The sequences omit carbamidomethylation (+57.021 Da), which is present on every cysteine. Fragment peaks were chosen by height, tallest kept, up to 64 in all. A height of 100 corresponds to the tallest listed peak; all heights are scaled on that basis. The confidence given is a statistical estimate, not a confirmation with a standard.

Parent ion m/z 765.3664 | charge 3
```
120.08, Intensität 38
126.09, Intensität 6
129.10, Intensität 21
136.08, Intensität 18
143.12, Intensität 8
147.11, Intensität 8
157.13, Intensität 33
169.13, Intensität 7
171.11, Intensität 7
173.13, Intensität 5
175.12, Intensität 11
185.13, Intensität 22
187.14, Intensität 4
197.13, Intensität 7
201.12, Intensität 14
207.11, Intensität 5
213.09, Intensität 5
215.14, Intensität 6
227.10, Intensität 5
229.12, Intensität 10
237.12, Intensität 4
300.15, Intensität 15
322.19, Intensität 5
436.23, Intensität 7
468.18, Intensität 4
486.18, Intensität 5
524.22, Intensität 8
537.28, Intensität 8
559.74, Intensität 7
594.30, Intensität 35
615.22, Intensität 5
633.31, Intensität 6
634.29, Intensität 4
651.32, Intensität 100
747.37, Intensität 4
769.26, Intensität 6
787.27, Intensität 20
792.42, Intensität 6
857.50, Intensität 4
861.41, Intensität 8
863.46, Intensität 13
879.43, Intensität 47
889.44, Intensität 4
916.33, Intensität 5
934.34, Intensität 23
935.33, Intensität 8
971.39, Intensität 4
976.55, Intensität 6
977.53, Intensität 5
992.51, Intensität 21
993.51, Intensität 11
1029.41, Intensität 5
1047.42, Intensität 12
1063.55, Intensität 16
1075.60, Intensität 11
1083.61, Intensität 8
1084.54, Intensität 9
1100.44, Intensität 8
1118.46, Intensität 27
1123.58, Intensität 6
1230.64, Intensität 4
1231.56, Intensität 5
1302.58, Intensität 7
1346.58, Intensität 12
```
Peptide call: AIPDGSEEGDFLALDLGGTNFR (almost certain, 99%)
Mods: none; Matched intensity: 62%; Cleavages seen: 12 of 21; Observed mass: 2293.077 Da
Peak assignments:
```
120.08, Intensität 38 (immonium F)
126.09, Intensität 6 (none)
129.10, Intensität 21 (none)
136.08, Intensität 18 (none)
143.12, Intensität 8 (int(LG-CO))
147.11, Intensität 8 (none)
157.13, Intensität 33 (a2)
169.13, Intensität 7 (none)
171.11, Intensität 7 (int(LG))
173.13, Intensität 5 (none)
175.12, Intensität 11 (y1)
185.13, Intensität 22 (b2)
187.14, Intensität 4 (none)
197.13, Intensität 7 (none)
201.12, Intensität 14 (int(LD-CO))
207.11, Intensität 5 (none)
213.09, Intensität 5 (int(PD))
215.14, Intensität 6 (none)
227.10, Intensität 5 (none)
229.12, Intensität 10 (int(LD))
237.12, Intensität 4 (none)
300.15, Intensität 15 (int(ALD))
322.19, Intensität 5 (y2)
436.23, Intensität 7 (y3)
468.18, Intensität 4 (none)
486.18, Intensität 5 (int(PDGSE))
524.22, Intensität 8 (none)
537.28, Intensität 8 (y4)
559.74, Intensität 7 (none)
594.30, Intensität 35 (y5)
615.22, Intensität 5 (int(PDGSEE))
633.31, Intensität 6 (y6-H2O)
634.29, Intensität 4 (y6-NH3)
651.32, Intensität 100 (y6)
747.37, Intensität 4 (y7-NH3)
769.26, Intensität 6 (none)
787.27, Intensität 20 (none)
792.42, Intensität 6 (none)
857.50, Intensität 4 (none)
861.41, Intensität 8 (y8-H2O)
863.46, Intensität 13 (none)
879.43, Intensität 47 (y8)
889.44, Intensität 4 (none)
916.33, Intensität 5 (none)
934.34, Intensität 23 (none)
935.33, Intensität 8 (none)
971.39, Intensität 4 (b10)
976.55, Intensität 6 (none)
977.53, Intensität 5 (none)
992.51, Intensität 21 (y9)
993.51, Intensität 11 (none)
1029.41, Intensität 5 (none)
1047.42, Intensität 12 (none)
1063.55, Intensität 16 (y10)
1075.60, Intensität 11 (none)
1083.61, Intensität 8 (none)
1084.54, Intensität 9 (none)
1100.44, Intensität 8 (b11-H2O)
1118.46, Intensität 27 (b11)
1123.58, Intensität 6 (none)
1230.64, Intensität 4 (none)
1231.56, Intensität 5 (b12)
1302.58, Intensität 7 (b13)
1346.58, Intensität 12 (none)
```

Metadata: Proteins were cut into peptides with trypsin. Fragment ions were generated by HCD.